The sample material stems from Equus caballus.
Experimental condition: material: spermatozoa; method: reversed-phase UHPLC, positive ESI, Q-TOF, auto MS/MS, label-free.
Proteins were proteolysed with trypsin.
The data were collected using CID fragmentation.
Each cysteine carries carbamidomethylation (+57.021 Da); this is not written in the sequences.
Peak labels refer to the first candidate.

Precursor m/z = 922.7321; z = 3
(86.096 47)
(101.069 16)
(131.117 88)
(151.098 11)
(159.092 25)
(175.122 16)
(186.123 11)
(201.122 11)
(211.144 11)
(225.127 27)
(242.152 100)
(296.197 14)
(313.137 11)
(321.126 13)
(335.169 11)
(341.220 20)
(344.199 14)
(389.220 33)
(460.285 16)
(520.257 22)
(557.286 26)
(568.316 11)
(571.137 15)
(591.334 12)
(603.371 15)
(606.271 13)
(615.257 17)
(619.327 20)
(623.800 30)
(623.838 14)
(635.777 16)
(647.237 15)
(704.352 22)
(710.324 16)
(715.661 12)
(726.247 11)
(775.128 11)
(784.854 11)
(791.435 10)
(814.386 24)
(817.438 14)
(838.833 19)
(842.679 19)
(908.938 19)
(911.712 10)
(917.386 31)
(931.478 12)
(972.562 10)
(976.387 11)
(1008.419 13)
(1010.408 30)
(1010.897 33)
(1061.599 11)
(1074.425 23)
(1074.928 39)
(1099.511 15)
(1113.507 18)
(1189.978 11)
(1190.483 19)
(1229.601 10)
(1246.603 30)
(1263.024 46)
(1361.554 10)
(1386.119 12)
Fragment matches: 175.122 is y1 | 557.286 is y5 | 704.352 is y6 | 817.438 is y7 | 931.478 is y8 | 1246.603 is y11 | 623.800 is y11++ | 1010.408 is y17++ | 1074.425 is y18++ | 1263.024 is y21++ | 242.152 is b2 | 389.220 is b3 | 520.257 is b4 | 619.327 is b5 | 225.127 is b2-NH3 | 591.334 is a5 | 86.096 is imm(L/I) | 1074.928 is y18++ isotope
Putative peptide: LQFMVQGCENMCPSMNLFSHGTR with a sodium ion in place of a proton (+21.982 Da) (unlocalised) - fairly high
Organism: Equus caballus